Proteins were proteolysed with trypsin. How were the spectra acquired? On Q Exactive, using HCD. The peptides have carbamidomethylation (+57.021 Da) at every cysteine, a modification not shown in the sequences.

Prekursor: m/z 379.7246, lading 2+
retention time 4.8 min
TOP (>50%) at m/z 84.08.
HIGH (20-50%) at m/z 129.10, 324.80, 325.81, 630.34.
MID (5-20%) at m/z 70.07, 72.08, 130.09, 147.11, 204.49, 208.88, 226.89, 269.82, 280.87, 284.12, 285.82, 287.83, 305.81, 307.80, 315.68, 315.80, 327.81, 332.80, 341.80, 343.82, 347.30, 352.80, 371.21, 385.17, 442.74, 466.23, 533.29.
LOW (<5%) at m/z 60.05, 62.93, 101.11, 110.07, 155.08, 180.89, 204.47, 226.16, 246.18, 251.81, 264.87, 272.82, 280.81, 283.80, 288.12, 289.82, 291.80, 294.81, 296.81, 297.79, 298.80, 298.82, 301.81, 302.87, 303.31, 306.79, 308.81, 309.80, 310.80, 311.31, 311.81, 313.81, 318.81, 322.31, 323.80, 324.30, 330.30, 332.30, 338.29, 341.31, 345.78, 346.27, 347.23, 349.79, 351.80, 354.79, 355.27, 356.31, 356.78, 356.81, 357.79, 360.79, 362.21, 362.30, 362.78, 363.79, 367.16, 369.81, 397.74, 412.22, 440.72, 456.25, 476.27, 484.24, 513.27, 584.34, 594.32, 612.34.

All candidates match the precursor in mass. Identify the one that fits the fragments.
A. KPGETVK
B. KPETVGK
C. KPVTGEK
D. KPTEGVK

Option A. Matched fragment ions of the b and y series: 11 for A, 7 for B, 6 for C and 9 for D.

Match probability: 99%
Fragment annotation: immonium P = 70.07 | immonium V = 72.08 | immonium K-NH3 = 84.08 | a1 = 101.11 | y1-H2O = 129.10 | y1-NH3 = 130.09 | y1 = 147.11 | b2 = 226.16 | y2 = 246.18 | y6²⁺ = 315.68 | y3 = 347.23 | precursor-NH3²⁺ = 371.21 | b4 = 412.22 | y4 = 476.27 | b5 = 513.27 | y5 = 533.29 | a6 = 584.34 | b6-H2O = 594.32 | b6 = 612.34 | y6 = 630.34